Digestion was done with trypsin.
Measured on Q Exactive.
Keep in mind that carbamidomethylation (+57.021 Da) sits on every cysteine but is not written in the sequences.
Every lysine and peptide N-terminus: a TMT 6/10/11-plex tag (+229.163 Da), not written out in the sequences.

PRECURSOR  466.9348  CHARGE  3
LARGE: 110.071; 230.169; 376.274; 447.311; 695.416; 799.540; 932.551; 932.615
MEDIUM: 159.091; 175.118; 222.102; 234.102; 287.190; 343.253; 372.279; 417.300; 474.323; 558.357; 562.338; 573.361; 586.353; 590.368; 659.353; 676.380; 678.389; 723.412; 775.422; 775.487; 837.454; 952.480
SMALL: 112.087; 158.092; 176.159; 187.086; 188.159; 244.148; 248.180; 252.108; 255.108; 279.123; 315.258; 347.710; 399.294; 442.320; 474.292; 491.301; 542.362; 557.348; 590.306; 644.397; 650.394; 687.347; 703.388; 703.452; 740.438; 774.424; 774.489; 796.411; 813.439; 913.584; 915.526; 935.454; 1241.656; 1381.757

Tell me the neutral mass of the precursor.
M = (m/z − 1.00728) × 3 = 1397.783 Da.

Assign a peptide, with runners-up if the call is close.
GIWHNDAK, probability 99%

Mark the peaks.
| m/z | ion |
|---|---|
| 110.07 | immonium H |
| 159.09 | immonium W |
| 230.17 | whole tag |
| 287.19 | b1 |
| 372.28 | a2 |
| 376.27 | y1 |
| 447.31 | y2 |
| 558.36 | a3 |
| 562.34 | y3 |
| 586.35 | b3 |
| 659.35 | y4-NH3 |
| 676.38 | y4 |
| 695.42 | a4 |
| 723.41 | b4 |
| 796.41 | y5-NH3 |
| 813.44 | y5 |
| 837.45 | b5 |
| 935.45 | b6-NH3 |
| 952.48 | b6 |

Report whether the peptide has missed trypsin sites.
None present.